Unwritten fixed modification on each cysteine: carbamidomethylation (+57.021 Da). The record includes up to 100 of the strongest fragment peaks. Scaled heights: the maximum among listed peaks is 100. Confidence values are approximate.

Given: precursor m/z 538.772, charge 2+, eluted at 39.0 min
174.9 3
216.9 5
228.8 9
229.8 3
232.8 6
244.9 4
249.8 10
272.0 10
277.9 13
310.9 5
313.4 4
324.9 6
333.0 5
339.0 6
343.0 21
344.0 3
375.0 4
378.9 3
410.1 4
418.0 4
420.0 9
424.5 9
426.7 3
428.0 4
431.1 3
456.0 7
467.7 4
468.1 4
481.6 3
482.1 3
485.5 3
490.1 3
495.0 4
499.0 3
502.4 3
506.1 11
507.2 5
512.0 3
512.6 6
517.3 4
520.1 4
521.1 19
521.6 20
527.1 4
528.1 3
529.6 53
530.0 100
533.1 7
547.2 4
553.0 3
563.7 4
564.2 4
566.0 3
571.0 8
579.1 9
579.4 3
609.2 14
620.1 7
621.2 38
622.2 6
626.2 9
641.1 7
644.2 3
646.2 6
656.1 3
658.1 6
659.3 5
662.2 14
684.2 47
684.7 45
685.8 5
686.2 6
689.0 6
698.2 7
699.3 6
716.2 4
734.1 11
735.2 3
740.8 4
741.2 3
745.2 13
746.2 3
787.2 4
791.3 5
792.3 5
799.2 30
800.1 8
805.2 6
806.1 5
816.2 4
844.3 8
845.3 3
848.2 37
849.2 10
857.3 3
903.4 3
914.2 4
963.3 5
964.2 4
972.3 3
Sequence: IDGGLDYAPR [very high, 99%]
Modified residues: none
Chemical formula: C47H73N13O16
Calculated monoisotopic mass: 1075.5298 Da
Explained intensity: 34%
Cleavages seen: 7 of 9
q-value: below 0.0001
Order not fixed by the main ion series: G4-L5, Y7-A8
Identified fragments: 174.9 = y1; 228.8 = b2; 272.0 = y2; 343.0 = b4 or y3; 424.5 = y8 2+; 456.0 = b5; 506.1 = y4; 507.2 = y4 isotope; 530.0 = precursor-H2O 2+; 571.0 = b6; 621.2 = y5; 622.2 = y5 isotope; 734.1 = b7 or y6; 787.2 = b8-H2O; 791.3 = y7; 805.2 = b8; 848.2 = y8; 849.2 = y8 isotope; 963.3 = y9; 964.2 = y9 isotope

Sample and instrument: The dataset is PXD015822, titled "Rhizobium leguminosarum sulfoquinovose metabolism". Source organism: Rhizobium cf. leguminosarum. Recorded for this sample: material: whole cell lysate; treatment: sulfoquinovose. The peptides result from digestion with trypsin. Peptides were fragmented with CID and the spectra were recorded on LTQ Orbitrap Elite. Fragment tolerance: 0.5 m/z.